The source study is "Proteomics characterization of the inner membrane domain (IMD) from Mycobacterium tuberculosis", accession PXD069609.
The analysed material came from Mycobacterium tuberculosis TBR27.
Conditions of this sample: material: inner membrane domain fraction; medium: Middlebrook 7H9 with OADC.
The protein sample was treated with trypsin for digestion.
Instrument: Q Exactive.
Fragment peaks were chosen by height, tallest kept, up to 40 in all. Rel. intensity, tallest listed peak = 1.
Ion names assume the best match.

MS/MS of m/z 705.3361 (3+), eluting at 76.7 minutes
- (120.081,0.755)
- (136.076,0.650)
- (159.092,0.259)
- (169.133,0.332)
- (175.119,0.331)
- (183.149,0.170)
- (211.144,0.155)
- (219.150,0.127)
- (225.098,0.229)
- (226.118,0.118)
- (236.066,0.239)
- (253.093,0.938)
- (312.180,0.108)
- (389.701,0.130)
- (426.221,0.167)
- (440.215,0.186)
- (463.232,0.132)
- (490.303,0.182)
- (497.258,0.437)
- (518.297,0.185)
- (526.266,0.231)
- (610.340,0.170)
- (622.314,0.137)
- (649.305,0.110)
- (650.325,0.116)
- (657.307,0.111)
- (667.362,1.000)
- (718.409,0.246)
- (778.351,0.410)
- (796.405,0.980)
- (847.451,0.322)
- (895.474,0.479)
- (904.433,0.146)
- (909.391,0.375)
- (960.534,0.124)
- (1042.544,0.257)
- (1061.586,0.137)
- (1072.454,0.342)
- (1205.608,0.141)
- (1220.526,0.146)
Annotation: 175.119 [y1 +R] | 312.180 [y2 +H] | 426.221 [y3 +N] | 497.258 [y4 +A] | 610.340 [y5 +L] | 667.362 [y6 +G] | 796.405 [y7 +E] | 895.474 [y8 +V] | 1042.544 [y9 +F] | 1205.608 [y10 +Y] | 253.093 [b2 +DH] | 463.232 [b4 +PL] | 649.305 [b5 +W] | 778.351 [b6 +E] | 909.391 [b7 +M] | 1072.454 [b8 +Y] | 389.701 [y7-H2O^2] | 225.098 [a2] | 183.149 [PL-CO internal] | 211.144 [PL internal] | 526.266 [PLWE internal] | 657.307 [PLWEM internal] | 120.081 [immonium F] | 136.076 [immonium Y] | 159.092 [immonium W]
Candidate: DHPLWEMYFVEGLANHR
Confidence: 99%
Molecular formula: C97H136N26O26S
Monoisotopic mass: 2112.9840 Da
Precursor neutral mass: 2112.986 Da
Residues whose order the peaks leave open: D1-H2, P3-L4